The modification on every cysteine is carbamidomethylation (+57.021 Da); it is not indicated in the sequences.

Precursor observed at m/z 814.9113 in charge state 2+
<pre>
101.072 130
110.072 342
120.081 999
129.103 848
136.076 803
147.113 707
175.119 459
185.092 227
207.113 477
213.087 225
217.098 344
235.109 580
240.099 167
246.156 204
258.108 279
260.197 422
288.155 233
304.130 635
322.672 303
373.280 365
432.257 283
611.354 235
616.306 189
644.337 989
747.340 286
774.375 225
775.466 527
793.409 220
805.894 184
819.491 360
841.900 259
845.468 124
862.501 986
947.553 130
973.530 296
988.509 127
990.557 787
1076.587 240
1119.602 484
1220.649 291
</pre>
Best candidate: FSSSTEQSSASR(+0.98)LLK
Confidence: very strong, 99%
Mods: citrullination on R12
Monoisotopic mass: 1627.8053 Da
Error: +1.7 ppm
Share of listed intensity explained: 59%
Bond coverage: 9 of 14
Source protein: Segment polarity protein dishevelled homolog DVL-2 (DVL2, O14641)
Position in protein: 220-234
Stretches of unproven order: F1-S2, S9-R12
Annotated peaks: immonium Q (101.07); immonium F (120.08); y(1)-18 (129.10); y(1) (147.11); a(2) (207.11); b(2)-18 (217.10); b(2) (235.11); int. EQ-18 (240.10); int. EQ (258.11); y(2) (260.20); b(3)-18 (304.13); y(3) (373.28); y(7) (775.47); y(8)-17 (845.47); y(8) (862.50); y(9)-17 (973.53); y(9) (990.56); y(10) (1119.60); y(11) (1220.65)

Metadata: The sample material stems from Homo sapiens. Sample conditions: material: kidney tissue; method: LC-MS/MS, Q Exactive HF. The protease here was trypsin. How were the ions fragmented? By HCD.